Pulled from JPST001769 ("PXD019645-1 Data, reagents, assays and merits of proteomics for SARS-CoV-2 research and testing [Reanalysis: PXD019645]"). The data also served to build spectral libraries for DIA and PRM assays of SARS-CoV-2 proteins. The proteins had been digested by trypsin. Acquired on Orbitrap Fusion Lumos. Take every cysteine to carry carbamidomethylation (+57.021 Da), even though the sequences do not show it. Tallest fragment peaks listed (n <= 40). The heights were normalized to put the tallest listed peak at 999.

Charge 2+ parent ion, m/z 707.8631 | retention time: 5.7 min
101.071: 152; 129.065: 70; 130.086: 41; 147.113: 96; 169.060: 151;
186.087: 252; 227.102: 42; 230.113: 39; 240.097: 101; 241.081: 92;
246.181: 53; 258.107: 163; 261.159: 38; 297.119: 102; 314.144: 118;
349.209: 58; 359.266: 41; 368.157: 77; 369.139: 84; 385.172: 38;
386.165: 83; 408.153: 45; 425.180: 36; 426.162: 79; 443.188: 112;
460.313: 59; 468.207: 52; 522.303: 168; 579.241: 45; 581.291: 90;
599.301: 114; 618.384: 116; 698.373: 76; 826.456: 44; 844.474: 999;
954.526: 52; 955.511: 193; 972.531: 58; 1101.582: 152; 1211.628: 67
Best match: GQQEQPEGTTLVK (99%)
Modifications: none
Chemical formula: C59H99N17O23
Calculated monoisotopic mass: 1413.7100 Da
Measured neutral mass: 1413.712 Da
Peak annotations: 101.071 [Imm-Q]; 130.086 [y1-NH3]; 147.113 [y1]; 169.060 [b2-NH3]; 186.087 [b2]; 227.102 [internal PE]; 230.113 [internal QE-CO]; 240.097 [internal QE-H2O]; 246.181 [y2]; 258.107 [internal QE]; 297.119 [b3-NH3]; 314.144 [b3]; 359.266 [y3]; 368.157 [internal QQE-H2O]; 385.172 [internal PEGT]; 386.165 [internal QQE]; 425.180 [b4-H2O]; 426.162 [b4-NH3]; 443.188 [b4]; 460.313 [y4]; 599.301 [internal PEGTTL]; 618.384 [y6]; 826.456 [y8-H2O]; 844.474 [y8]; 954.526 [y9-H2O]; 955.511 [y9-NH3]; 972.531 [y9]; 1101.582 [y10]; 1211.628 [y11-H2O]